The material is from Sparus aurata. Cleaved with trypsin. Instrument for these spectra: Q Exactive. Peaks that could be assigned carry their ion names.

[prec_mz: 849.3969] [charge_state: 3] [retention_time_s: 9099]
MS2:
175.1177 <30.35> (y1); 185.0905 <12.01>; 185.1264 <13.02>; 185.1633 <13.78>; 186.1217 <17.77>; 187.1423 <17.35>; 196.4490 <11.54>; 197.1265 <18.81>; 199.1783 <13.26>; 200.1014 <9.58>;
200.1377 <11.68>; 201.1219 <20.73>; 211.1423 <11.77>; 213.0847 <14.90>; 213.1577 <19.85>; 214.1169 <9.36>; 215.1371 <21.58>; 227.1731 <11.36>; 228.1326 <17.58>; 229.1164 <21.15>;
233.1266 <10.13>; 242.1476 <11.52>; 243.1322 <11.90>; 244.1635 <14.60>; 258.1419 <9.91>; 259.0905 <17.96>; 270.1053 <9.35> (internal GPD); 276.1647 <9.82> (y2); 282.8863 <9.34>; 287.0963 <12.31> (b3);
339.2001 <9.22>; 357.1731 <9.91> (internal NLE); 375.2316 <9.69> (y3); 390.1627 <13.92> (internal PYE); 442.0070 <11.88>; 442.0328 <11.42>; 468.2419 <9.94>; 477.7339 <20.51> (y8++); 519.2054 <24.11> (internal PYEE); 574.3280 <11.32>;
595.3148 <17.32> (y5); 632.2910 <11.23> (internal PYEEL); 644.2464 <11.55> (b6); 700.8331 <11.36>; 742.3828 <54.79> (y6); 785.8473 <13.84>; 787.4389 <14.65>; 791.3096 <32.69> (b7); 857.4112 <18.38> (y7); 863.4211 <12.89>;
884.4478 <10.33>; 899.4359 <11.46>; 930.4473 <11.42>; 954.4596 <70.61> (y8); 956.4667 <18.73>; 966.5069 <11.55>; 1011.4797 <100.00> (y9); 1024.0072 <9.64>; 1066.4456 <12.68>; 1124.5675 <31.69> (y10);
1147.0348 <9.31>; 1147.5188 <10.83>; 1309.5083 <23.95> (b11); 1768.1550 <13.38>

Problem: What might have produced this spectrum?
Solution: DGNLEDFPYEELLGPDFGYVTR (99%)

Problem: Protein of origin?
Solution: protein-arginine deiminase (PADI1, A0A671YIK1), residues 401 to 422.

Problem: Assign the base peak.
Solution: The ion at m/z 1011.4797 is y9, corresponding to the last 9 residues (GPDFGYVTR), charge 1+.

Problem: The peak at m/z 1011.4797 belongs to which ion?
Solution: At m/z 1011.4797: y9, corresponding to the last 9 residues (GPDFGYVTR), charge 1+.

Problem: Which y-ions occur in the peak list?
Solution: y1, y2, y3, y5, y6, y7, y8, y9 and y10.